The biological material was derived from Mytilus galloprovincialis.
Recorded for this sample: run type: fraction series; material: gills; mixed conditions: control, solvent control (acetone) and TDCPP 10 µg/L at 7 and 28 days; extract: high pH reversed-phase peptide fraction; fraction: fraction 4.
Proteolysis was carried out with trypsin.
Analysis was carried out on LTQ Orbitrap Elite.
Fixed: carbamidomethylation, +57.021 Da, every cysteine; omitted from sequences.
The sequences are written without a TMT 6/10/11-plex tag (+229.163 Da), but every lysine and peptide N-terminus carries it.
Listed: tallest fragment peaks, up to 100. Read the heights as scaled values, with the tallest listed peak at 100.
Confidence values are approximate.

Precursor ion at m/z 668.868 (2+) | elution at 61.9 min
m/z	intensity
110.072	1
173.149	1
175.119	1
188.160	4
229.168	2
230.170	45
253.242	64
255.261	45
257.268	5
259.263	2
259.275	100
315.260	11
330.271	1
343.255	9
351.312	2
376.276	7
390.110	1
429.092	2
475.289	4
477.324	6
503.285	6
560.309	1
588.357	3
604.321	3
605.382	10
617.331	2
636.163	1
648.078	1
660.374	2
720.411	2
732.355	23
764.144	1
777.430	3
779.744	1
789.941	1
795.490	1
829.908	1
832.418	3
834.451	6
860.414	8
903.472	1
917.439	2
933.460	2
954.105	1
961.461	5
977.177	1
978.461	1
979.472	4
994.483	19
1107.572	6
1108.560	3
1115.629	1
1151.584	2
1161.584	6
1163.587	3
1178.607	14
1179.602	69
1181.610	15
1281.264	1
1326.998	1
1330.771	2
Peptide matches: {"LCGGDQTK": "99%"}
Chemical formula: C50[13C]8H99N13[15N]2O18S; Theoretical neutral mass: 1335.7222 Da; Backbone bonds with an ion: 7 of 7; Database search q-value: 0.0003
Annotation: 376.28 y1 | 477.32 y2 | 605.38 y3 | 720.41 y4 | 777.43 y5 | 834.45 y6 | 994.48 y7 | 343.26 b1 | 503.29 b2 | 560.31 b3 | 617.33 b4 | 732.36 b5 | 860.41 b6 | 961.46 b7 | 588.36 y3-NH3 | 315.26 a1 | 475.29 a2 | 832.42 a6 | 390.11 internal CGGD | 230.17 intact tag